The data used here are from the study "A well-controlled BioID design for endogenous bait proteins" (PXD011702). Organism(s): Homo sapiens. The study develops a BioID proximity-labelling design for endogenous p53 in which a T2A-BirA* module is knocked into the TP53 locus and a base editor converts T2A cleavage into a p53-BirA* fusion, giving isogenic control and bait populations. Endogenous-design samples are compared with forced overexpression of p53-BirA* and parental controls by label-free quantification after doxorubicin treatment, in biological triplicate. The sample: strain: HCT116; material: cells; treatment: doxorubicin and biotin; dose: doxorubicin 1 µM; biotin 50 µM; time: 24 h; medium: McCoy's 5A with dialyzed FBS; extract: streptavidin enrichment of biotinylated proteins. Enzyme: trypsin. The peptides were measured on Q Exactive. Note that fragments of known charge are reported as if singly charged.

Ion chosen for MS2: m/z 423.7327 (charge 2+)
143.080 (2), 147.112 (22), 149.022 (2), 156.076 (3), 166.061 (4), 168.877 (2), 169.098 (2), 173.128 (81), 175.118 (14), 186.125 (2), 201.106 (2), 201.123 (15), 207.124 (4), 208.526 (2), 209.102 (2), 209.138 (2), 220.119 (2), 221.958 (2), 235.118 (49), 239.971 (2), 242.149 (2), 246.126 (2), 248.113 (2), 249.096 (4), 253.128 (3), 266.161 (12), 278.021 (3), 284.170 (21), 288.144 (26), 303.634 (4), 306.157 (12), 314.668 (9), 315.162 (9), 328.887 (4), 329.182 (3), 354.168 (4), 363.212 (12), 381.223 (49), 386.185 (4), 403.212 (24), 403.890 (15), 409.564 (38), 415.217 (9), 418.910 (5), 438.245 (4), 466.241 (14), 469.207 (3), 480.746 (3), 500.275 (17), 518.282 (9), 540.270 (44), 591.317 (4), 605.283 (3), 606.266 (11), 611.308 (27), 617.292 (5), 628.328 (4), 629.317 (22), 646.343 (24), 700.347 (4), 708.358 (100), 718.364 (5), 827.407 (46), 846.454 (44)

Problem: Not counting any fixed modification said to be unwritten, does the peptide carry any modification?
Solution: No, there is none to report.

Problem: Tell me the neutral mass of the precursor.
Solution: By the relation M = (m/z − 1.00728) × 2, M is 845.451 Da.

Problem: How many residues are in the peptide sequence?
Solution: It has 7 residues.

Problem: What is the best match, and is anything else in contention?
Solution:
- SLQHPHK	confident

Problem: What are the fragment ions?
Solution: 147.112 is y1; 284.170 is y2; 381.223 is y3; 518.282 is y4; 646.343 is y5; 201.123 is b2; 329.182 is b3; 466.241 is b4; 700.347 is b6; 266.161 is y2-H2O; 363.212 is y3-H2O; 629.317 is y5-NH3; 315.162 is y5-NH3^2; 173.128 is a2; 438.245 is a4; 415.217 is precursor-NH3^2; 846.454 is precursor

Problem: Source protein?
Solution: Protein phosphatase Slingshot homolog 1 (SSH1, Q8WYL5), residues 63 to 69.